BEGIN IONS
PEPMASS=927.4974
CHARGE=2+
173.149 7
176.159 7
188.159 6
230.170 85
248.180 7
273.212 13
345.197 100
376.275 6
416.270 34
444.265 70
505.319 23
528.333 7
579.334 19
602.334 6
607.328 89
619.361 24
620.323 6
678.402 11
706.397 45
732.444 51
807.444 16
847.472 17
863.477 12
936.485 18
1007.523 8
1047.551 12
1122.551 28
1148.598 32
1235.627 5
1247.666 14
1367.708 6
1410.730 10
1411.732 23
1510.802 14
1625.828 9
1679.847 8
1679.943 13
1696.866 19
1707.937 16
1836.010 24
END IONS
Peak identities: 505.319 -> y(2); 619.361 -> y(3); 732.444 -> y(4); 847.472 -> y(5); 1047.551 -> y(7); 1148.598 -> y(8); 1247.666 -> y(9); 1410.730 -> y(10); 345.197 -> b(1); 444.265 -> b(2); 607.328 -> b(3); 706.397 -> b(4); 807.444 -> b(5); 936.485 -> b(6); 1007.523 -> b(7); 1122.551 -> b(8); 1235.627 -> b(9); 602.334 -> y(3)-NH3; 416.270 -> a(2); 579.334 -> a(3); 678.402 -> a(4); 230.170 -> tag ion
Interpretation: (+229.16)-DVYVTEADLNK(+229.16)E (confident)
Molecular formula: C76[13C]8H134N16[15N]2O28
Precursor mass error: -1.2 ppm
Explained intensity: 78%
Bond coverage: 10 of 11
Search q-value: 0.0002
Precursor neutral mass: 1852.980 Da
Residues the ladder does not order: K11-E12

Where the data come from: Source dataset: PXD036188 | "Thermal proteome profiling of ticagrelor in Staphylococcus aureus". The sample was sourced from Staphylococcus aureus. Sample conditions: tmt mix: ticagrelor doses and temperatures (2D thermal proteome profiling). Proteins were cut into peptides with trypsin. Note that the instrument was Q Exactive.